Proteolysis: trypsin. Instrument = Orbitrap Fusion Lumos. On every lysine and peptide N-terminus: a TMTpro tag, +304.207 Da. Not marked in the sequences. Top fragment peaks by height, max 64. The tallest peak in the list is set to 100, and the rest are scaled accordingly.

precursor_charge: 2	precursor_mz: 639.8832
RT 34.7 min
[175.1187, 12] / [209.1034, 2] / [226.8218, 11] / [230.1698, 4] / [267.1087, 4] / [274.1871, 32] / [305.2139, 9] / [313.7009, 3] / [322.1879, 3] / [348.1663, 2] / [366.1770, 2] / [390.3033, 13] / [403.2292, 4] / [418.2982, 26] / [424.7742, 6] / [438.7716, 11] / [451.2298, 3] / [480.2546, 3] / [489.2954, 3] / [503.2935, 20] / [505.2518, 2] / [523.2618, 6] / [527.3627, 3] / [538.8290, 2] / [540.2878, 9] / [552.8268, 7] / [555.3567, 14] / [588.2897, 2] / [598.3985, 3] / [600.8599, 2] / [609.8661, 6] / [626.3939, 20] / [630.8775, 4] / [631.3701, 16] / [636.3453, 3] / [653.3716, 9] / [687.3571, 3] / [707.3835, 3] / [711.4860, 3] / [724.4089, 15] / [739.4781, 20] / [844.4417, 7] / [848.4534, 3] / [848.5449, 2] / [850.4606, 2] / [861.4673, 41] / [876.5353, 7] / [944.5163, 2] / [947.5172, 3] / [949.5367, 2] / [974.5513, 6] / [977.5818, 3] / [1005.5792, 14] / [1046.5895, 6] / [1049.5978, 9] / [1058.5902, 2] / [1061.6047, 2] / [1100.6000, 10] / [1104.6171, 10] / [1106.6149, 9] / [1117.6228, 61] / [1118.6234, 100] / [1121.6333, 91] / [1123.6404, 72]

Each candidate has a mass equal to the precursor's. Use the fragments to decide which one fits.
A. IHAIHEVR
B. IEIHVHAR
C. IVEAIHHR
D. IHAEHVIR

Answer: A

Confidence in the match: confident
Fragment assignments:
* 861.4673 = y7+
* 274.1871 = y2+
* 418.2982 = b1+
* 503.2935 = b6++
* 739.4781 = b4+
* 626.3939 = b3+
* 631.3701 = precursor-NH3++
* 724.4089 = y6+
* 1005.5792 = b6+
* 555.3567 = b2+
* 390.3033 = a1+
* 175.1187 = y1+
* 438.7716 = b5++
* 540.2878 = y4+
* 653.3716 = y5+
* 305.2139 = whole tag
* 876.5353 = b5+
* 844.4417 = y7-NH3+
* 552.8268 = b7++
* 523.2618 = y4-NH3+
* 267.1087 = int HE
* 630.8775 = precursor-H2O++
* 403.2292 = y3+
* 977.5818 = a6+
* 711.4860 = a4+
* 598.3985 = a3+
* 527.3627 = a2+
* 451.2298 = int AIHE
* 322.1879 = int HAI
* 636.3453 = y5-NH3+
* 707.3835 = y6-NH3+
* 209.1034 = int HA
* 366.1770 = int HEV
* 348.1663 = int HEV-H2O
* 848.5449 = a5+